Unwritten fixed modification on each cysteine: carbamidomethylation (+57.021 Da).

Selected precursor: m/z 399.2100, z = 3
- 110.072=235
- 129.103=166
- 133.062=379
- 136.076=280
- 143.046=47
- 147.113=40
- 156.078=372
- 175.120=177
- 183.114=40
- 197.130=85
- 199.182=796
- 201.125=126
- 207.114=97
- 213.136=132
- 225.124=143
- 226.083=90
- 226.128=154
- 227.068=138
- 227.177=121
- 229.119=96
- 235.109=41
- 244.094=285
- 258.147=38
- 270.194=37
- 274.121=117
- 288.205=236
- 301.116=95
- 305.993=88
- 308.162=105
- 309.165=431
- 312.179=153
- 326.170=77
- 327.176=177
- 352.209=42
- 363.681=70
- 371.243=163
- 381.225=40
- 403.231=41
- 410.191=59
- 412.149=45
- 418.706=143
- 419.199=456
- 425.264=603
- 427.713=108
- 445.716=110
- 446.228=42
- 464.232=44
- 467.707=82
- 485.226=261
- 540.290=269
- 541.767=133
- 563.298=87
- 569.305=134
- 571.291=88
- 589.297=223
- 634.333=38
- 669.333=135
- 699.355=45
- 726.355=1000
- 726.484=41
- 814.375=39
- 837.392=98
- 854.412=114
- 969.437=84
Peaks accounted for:
726.355 y6
199.182 a2
425.264 y3
419.199 y7-NH3^2
156.078 y1
244.094 internal DQ
540.290 y4
485.226 y8^2
110.072 immonium H
312.179 y2
418.706 y7-H2O^2
669.333 y5
541.767 y9^2
213.136 y3^2
201.125 internal LD-CO
227.177 b2
854.412 y7
427.713 y7^2
837.392 y7-NH3
229.119 internal LD
301.116 internal DQG
969.437 y8
326.170 y5-H2O^2
363.681 y6^2
270.194 internal LR
First choice: LLDQGEDLRH
Confidence: confident, 99%
Mods: none
Chemical formula: C50H82N16O18
Calculated monoisotopic mass: 1194.5993 Da
Protein: Cingulin (CGN, Q9P2M7)
Residues: 430-439

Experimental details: Sample species: Homo sapiens. Fragmentation method: HCD.